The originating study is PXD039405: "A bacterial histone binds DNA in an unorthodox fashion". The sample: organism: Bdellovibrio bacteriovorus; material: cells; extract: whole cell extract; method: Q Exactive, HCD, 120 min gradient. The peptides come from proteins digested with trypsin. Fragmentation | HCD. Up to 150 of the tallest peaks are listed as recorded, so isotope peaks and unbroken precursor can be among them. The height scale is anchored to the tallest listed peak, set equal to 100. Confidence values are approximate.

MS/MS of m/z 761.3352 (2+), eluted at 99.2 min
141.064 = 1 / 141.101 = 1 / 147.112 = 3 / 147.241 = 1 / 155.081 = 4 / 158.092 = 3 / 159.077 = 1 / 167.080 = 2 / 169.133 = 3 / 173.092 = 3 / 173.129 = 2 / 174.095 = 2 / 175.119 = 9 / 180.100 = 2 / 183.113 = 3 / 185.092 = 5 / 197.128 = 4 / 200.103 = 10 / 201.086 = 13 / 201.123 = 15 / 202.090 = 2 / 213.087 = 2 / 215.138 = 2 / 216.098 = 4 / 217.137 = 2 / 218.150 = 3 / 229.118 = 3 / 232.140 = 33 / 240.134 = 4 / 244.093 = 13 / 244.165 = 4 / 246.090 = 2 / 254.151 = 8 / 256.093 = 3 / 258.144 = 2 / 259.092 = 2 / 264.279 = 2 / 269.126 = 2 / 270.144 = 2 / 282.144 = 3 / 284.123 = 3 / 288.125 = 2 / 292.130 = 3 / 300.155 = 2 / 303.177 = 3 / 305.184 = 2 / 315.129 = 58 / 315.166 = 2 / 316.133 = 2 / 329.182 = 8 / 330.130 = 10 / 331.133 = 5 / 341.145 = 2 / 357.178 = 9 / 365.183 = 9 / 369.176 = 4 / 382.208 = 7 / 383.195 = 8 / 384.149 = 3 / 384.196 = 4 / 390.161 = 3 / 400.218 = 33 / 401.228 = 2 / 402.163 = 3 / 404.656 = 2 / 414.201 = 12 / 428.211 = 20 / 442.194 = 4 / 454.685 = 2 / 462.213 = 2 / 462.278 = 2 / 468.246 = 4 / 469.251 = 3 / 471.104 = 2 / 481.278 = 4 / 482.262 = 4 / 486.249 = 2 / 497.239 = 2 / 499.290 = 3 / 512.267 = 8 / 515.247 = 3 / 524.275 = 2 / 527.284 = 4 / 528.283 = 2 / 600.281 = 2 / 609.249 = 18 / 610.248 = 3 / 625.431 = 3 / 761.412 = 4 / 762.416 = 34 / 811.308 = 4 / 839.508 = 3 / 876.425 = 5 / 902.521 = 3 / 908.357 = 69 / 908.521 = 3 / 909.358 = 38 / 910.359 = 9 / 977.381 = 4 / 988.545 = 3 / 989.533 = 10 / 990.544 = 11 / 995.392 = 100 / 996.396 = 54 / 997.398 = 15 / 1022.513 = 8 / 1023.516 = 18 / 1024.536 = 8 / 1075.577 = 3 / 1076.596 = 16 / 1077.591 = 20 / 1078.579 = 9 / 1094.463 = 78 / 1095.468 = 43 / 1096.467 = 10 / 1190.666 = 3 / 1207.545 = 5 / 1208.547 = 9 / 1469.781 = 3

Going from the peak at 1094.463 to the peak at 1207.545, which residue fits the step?
Difference 113.082, in line with leucine or isoleucine (L/I) (residue mass 113.084).

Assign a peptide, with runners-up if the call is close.
1. AGADIVSPSDMMDGR (confidence 99%)

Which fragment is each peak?
y1-NH3+ = 158.092 | internal SP-H2O = 167.080 | y1+ = 175.119 | internal SP = 185.092 | b3+ = 200.103 | internal DI-CO = 201.123 | internal DI = 229.118 | y2+ = 232.140 | internal GAD = 244.093 | internal ADI = 300.155 | b4+ = 315.129 | b4+ M+1 = 316.133 | internal GADI = 357.178 | a5+ = 400.218 | b5+ = 428.211 | y8++ = 454.685 | a6+ = 499.290 | b6+ = 527.284 | b6+ M+1 = 528.283 | y5+ = 609.249 | y5+ M+1 = 610.248 | y7+ = 811.308 | y8+ = 908.357 | y8+ M+1 = 909.358 | y8+ M+2 = 910.359 | y9-H2O+ = 977.381 | y9+ = 995.392 | y9+ M+1 = 996.396 | y9+ M+2 = 997.398 | y10+ = 1094.463 | y10+ M+1 = 1095.468 | y10+ M+2 = 1096.467 | y11+ = 1207.545

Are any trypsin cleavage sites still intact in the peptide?
No site was missed.

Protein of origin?
Delta-aminolevulinic acid dehydratase (AZI86_04095, A0A150WPC9, Bdellovibrio bacteriovorus), residues 158 to 172; the same sequence is also encoded elsewhere (other genes: 1).